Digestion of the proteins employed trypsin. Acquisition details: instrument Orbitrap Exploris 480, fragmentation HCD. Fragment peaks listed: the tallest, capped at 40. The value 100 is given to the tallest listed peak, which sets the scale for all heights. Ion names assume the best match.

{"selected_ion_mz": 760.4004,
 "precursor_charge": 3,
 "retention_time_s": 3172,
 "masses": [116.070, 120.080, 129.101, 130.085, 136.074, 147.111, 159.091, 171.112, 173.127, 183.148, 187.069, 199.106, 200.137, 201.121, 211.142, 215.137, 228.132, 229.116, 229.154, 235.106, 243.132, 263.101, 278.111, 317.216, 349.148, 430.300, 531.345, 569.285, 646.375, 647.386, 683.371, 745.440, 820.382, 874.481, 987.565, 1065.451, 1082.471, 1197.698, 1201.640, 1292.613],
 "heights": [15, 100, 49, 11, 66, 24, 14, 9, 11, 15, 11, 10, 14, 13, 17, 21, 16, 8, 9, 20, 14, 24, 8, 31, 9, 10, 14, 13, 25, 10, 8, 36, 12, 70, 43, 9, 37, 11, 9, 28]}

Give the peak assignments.
y1 +K	147.11
y3 +GL	317.22
y4 +I	430.30
y5 +T	531.35
y6 +D	646.38
y7 +V	745.44
y8 +E	874.48
y9 +I	987.57
y11 +PL	1197.70
b2 +FD	263.10
b9	1082.47
b11 +PL	1292.61
y1-H2O	129.10
y1-NH3	130.09
b9-NH3	1065.45
a2	235.11
internal-IG	171.11
internal-PL-CO	183.15
internal-EV-CO	201.12
internal-PL	211.14
internal-TI	215.14
internal-EV	229.12
internal-IE	243.13
internal-YN	278.11
internal-YNA	349.15
imm F	120.08
imm Y	136.07

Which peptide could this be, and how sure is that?
FDYNALKDDPLIEVDTIGLK, probability 99%

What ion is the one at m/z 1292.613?
The peak at m/z 1292.613 belongs to b11, i.e. the first 11 residues (FDYNALKDDPL), charge 1+.